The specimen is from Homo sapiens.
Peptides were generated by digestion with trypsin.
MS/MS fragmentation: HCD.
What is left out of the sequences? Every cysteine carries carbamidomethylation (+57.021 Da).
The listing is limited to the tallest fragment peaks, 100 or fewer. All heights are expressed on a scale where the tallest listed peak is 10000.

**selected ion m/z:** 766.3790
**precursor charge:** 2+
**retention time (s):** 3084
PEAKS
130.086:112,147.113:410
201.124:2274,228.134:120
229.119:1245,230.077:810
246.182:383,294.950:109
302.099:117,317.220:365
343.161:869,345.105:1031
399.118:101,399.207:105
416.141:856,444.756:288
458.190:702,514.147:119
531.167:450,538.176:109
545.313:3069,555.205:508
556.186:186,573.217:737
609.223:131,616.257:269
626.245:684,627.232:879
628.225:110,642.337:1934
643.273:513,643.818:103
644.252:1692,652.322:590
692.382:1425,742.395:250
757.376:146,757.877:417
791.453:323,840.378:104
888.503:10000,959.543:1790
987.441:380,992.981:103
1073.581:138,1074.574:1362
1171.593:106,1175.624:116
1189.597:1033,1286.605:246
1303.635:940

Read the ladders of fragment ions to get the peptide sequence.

The precursor has m/z 766.3790 and charge 2+, which gives a neutral mass of 1530.743 Da.

Here is the y series, read from the C-terminus and starting from water plus a proton (19.018):
y1 147.113: +128.095 = K
y2 246.182: +99.069 = V
y3 317.220: +71.038 = A
y5 545.313: +228.093 = tentatively D + L/I, or E + V, or M + P, or N + N, order unknown
y6 692.382: +147.069 = F
y7 791.453: +99.071 = V
y8 888.503: +97.050 = P
y9 959.543: +71.040 = A
y10 1074.574: +115.031 = possibly D
y11 1189.597: +115.023 = D
y12 1303.635: +114.038 = N
From the last y ion to the whole peptide (MH+): 228.12 = tentatively D + L/I, or E + V, order unknown

The b ladder begins at 1.007 (a proton) and is read from the N-terminus:
b2 229.119: +228.112 = tentatively D + L/I, or E + V, or M + P, order unknown
b3 343.161: +114.042 = N
b4 458.190: +115.029 = D
b5 573.217: +115.027 = possibly D
b6 644.252: +71.035 = A
b8 840.378: +196.126 = tentatively P + V, order unknown
b9 987.441: +147.063 = F

From these steps alone: {228.112}ND{115.027}APVF{228.093}AVK.

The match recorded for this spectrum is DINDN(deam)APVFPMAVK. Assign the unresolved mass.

DI weighs 228.111, for the gap of 228.112.
N(deam) weighs 115.027, for the gap of 115.027.
PM weighs 228.093, for the gap of 228.093.
Total: 1530.739 Da calculated, 1530.743 Da from the precursor.

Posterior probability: 99%
Peak labels: y1 = 147.113, y2 = 246.182, y3 = 317.220, y5 = 545.313, y6 = 692.382, y7 = 791.453, y8 = 888.503, y8(2+) = 444.756, y9 = 959.543, y10 = 1074.574, y11 = 1189.597, y12 = 1303.635, y12(2+) = 652.322, b2 = 229.119, b3 = 343.161, b4 = 458.190, b5 = 573.217, b6 = 644.252, b8 = 840.378, b9 = 987.441, y1-17 = 130.086, y11-18 = 1171.593, y12-17 = 1286.605, b5-18 = 555.205, b5-17 = 556.186, b6-18 = 626.245, b6-17 = 627.232, a2 = 201.124, a6 = 616.257, p-18(2+) = 757.376, int(IN) = 228.134, int(ND) = 230.077, int(DN(deam)A) = 302.099, int(NDN(deam)) = 345.105, int(PMAV) = 399.207, int(NDN(deam)A) = 416.141